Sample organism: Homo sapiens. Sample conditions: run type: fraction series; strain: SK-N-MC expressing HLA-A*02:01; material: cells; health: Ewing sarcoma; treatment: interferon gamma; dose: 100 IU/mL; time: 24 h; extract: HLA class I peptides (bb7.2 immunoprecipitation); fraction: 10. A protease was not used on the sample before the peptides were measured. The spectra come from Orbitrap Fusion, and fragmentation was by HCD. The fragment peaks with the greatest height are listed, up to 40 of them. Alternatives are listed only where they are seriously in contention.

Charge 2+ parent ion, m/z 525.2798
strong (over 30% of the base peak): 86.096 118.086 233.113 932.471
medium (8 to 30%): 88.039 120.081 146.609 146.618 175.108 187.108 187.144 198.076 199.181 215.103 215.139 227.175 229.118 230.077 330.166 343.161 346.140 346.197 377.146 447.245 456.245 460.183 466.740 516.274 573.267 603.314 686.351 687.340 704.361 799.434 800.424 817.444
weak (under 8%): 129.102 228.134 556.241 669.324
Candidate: ILNDFTLDV
Match confidence: 99%
Other candidates: n/a
PTMs: none | Molecular formula: C48H76N10O16 | Precursor mass error: +0.9 ppm | Intensity explained: 84% | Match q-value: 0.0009 | Species: Homo sapiens | Precursor neutral mass: 1048.545 Da | Order not fixed by the main ion series: N3-D4
Interpreted peaks: imm L/I = 86.096, y2 = 233.113, y1 = 118.086, b8 = 932.471, int. TL-CO = 187.144, b6 = 704.361, imm F = 120.081, a2 = 199.181, b7 = 817.444, int. LD = 229.118, b2 = 227.175, int. TL = 215.139, b5 = 603.314, b6-H2O = 686.351, b7-NH3 = 800.424, imm D = 88.039, int. ND = 230.077, int. LND = 343.161, y4 = 447.245, b4 = 456.245, int. NDF = 377.146, int. TLD = 330.166, y2-H2O = 215.103, b7-H2O = 799.434, b6-NH3 = 687.340, precursor-H2O²⁺ = 516.274, y3 = 346.197, int. LN = 228.134